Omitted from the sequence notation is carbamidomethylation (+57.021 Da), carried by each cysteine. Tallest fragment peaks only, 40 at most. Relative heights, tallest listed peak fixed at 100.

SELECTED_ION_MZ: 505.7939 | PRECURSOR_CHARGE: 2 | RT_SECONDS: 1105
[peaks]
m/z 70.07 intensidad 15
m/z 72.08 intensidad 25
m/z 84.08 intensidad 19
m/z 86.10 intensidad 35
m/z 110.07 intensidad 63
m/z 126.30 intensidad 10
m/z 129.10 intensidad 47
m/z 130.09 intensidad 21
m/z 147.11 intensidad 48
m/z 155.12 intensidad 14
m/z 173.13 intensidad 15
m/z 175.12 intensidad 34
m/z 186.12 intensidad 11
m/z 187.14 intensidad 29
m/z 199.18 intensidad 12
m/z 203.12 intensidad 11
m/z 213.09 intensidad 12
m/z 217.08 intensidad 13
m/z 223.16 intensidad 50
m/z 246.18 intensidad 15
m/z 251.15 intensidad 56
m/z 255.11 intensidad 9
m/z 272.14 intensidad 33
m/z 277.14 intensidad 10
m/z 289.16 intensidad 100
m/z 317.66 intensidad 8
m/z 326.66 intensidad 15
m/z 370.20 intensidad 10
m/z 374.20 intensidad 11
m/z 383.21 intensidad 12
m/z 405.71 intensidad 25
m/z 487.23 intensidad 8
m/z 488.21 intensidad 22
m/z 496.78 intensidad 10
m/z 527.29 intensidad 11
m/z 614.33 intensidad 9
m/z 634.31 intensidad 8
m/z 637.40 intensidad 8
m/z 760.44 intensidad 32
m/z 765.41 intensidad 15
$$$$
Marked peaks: y1 147.11 | y2 246.18 | y6 760.44 | b2 251.15 | b5 2+ 326.66 | b6 765.41 | b6 2+ 383.21 | y1-H2O 129.10 | y1-NH3 130.09 | b3-H2O 370.20 | b5-H2O 634.31 | b5-H2O 2+ 317.66 | b6-H2O 2+ 374.20 | a2 223.16 | imm V 72.08 | imm K-NH3 84.08 | imm L/I 86.10 | imm H 110.07
Candidate: HLHYTLVK
Confidence: near certain
Mods: none
Monoisotopic mass: 1009.5709 Da
Error: +2.3 ppm
Intensity explained: 54%
From protein: Alpha-1,4 glucan phosphorylase (PSYICH_LOCUS817, A0A9P0CIF6)
Organism: Psylliodes chrysocephalus
Order taken from the database: H1-L2, H3-T5

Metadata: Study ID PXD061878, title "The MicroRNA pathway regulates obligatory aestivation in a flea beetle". Derived from Psylliodes chrysocephalus. Recorded for this sample: material: whole body, adult females (pool of 4). Protein digestion was performed with trypsin. For these measurements the instrument was Q Exactive and fragmentation was done by HCD.